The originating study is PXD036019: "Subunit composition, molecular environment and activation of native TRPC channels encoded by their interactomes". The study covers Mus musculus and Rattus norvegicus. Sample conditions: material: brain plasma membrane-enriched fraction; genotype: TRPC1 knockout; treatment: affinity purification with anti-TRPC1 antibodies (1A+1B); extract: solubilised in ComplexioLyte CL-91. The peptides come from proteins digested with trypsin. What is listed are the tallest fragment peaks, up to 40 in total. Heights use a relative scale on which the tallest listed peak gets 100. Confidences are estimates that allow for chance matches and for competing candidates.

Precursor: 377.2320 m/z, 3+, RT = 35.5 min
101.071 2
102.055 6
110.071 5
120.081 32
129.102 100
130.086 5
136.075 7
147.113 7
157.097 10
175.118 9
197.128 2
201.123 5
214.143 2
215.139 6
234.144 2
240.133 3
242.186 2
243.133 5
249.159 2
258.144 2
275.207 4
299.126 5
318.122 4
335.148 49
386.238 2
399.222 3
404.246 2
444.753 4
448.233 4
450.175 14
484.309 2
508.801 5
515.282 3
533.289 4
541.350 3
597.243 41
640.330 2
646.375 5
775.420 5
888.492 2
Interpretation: LKLELEEKK
Posterior probability: 90%
Elemental formula: C51H92N12O16
Calculated monoisotopic mass: 1128.6754 Da
Error: -1.1 ppm
Intensity explained: 43%
Bond coverage: 8 of 8
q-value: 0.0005
Order not fixed by the main ion series: none
Identified fragments:
y1: 147.113
y2: 275.207
y3: 404.246
y4: 533.289
y5: 646.375
y6: 775.420
y7: 888.492
y7++: 444.753
y8++: 508.801
b2: 242.186
b4: 484.309
y1-H2O: 129.102
y1-NH3: 130.086
y3-H2O: 386.238
y4-H2O: 515.282
y4-H2O++: 258.144
b4-NH3++: 234.144
imm E: 102.055